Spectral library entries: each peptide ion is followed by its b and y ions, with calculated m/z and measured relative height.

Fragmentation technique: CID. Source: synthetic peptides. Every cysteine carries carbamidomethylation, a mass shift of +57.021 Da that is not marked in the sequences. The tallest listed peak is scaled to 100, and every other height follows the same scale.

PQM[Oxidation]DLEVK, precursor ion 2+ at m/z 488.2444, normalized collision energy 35
147.11 12 [y1]
226.12 34 [b2]
246.18 100 [y2]
302.17 2 [y5^2]
373.15 17 [b3]
375.22 10 [y3]
375.69 3 [y6^2]
439.72 20 [y7^2]
601.27 15 [b5]
603.33 16 [y5]
730.31 83 [b6]
750.37 52 [y6]
829.38 15 [b7]
878.43 13 [y7]

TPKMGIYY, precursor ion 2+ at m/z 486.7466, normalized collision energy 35
182.08 46 [y1]
199.11 3 [b2]
229.63 2 [b4^2]
327.20 3 [b3]
345.14 57 [y2]
387.70 9 [y6^2]
396.21 16 [b7^2]
436.22 18 [y7^2]
458.23 11 [y3]
515.25 4 [y4]
628.35 76 [b6]
646.29 3 [y5]
774.39 9 [y6]
791.41 100 [b7]
871.44 3 [y7]

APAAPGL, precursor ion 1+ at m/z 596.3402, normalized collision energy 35
240.13 21 [b3]
286.18 100 [y3]
311.17 56 [b4]
357.21 16 [y4]
408.22 9 [b5]
428.25 1 [y5]
465.25 9 [b6]
525.30 4 [y6]

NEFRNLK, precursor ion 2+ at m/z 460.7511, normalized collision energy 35
147.11 15 [y1]
244.09 19 [b2]
260.20 7 [y2]
331.16 4 [b5^2]
339.21 62 [y5^2]
374.24 16 [y3]
387.70 8 [b6^2]
391.16 8 [b3]
403.73 53 [y6^2]
530.34 20 [y4]
547.26 8 [b4]
661.31 30 [b5]
677.41 100 [y5]
774.39 77 [b6]
806.45 7 [y6]

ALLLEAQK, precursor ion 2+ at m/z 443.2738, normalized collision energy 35
147.11 4 [y1]
185.13 35 [b2]
275.17 3 [y2]
298.21 23 [b3]
346.21 7 [y3]
351.21 27 [y6^2]
407.76 7 [y7^2]
411.30 11 [b4]
475.25 22 [y4]
540.34 4 [b5]
588.34 51 [y5]
611.38 3 [b6]
701.42 100 [y6]
739.43 6 [b7]